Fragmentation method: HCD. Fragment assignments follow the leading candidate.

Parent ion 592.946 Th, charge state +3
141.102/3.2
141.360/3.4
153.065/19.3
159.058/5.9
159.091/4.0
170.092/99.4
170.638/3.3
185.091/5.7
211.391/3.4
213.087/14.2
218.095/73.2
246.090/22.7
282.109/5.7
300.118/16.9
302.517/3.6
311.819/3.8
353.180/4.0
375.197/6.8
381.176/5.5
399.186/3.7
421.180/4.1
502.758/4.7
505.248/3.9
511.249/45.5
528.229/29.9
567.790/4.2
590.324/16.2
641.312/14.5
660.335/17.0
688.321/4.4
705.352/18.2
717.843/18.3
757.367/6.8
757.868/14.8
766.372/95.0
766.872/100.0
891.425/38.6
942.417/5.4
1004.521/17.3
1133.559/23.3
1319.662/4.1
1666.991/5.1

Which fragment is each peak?
375.197 [y3], 590.324 [y5], 705.352 [y6], 353.180 [y6++], 891.425 [y7], 1004.521 [y8], 502.758 [y8++], 1133.559 [y9], 1319.662 [y11], 660.335 [y11++], 717.843 [y12++], 766.372 [y13++], 511.249 [y13+++], 246.090 [b2], 688.321 [y6-NH3], 757.367 [y13-H2O++], 757.868 [y13-NH3++], 218.095 [a2], 185.091 [internal-PD-CO], 213.087 [internal-PD], 282.109 [internal-PDS-H2O], 300.118 [internal-PDS], 399.186 [internal-PDSV], 528.229 [internal-PDSVE], 641.312 [internal-PDSVEI], 159.091 [imm(W)], 766.872 [y13++ M+1]

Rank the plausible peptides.
1) NMPDSVEIWDSKNNK (0.99)